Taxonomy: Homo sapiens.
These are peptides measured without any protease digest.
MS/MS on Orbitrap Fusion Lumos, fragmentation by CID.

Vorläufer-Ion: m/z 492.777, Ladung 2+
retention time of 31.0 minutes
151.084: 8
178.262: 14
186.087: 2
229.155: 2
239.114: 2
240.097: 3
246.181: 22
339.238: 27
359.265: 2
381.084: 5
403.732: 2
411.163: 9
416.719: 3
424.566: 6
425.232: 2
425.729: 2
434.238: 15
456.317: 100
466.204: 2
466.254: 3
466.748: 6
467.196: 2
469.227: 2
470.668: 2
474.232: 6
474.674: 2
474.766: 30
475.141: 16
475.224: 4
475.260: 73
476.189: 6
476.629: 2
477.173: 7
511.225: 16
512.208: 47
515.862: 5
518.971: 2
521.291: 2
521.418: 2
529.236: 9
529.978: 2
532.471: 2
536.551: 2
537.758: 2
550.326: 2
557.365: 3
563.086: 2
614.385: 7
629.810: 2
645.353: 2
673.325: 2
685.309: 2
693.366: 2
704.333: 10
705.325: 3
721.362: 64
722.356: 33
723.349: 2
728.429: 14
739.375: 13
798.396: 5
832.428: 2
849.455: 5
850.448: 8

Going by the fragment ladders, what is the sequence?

Precursor (2+) at m/z 492.777: neutral mass 983.539 Da.

Reading from the C-terminal end, the y series starts at water plus a proton (19.018):
y2 246.181: +227.163 = possibly K + V
y3 359.265: +113.084 = L/I
y4 456.317: +97.052 = P
y5 557.365: +101.048 = T
y6 614.385: +57.020 = G
y7 728.429: +114.044 = N
The last y ion falls 256.12 short of MH+, which corresponds to a mass that would fit Q + Q

b series (read from the N-terminus; start 1.007, a proton):
b? 529.236: +528.229 = an unassigned stretch
b? 739.375: +210.139 = possibly L/I + P
What is left from the last b ion to MH+ less water: 227.16 = possibly K + V

Combined: (256.12 Da)NGTPL(227.163 Da). These steps give only the mass of each gap. Read L as L or I.

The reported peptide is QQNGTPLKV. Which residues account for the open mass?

- QQ: calculated 256.117, observed 256.12
- KV: calculated 227.163, observed 227.163
Peptide mass: 983.540 Da (calculated).

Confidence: 0.99
Marked peaks: y2-17 229.16 | b2-18 239.11 | b2-17 240.10 | y2 246.18 | internal PLK 339.24 | y3 359.27 | b4-17 411.16 | b8-18^2+ 425.23 | b8^2+ 434.24 | y4 456.32 | b5-18 511.23 | b5-17 512.21 | b5 529.24 | y5 557.37 | y6 614.39 | b7-18 721.36 | y7 728.43 | b7 739.38 | b8-18 849.46 | b8-17 850.45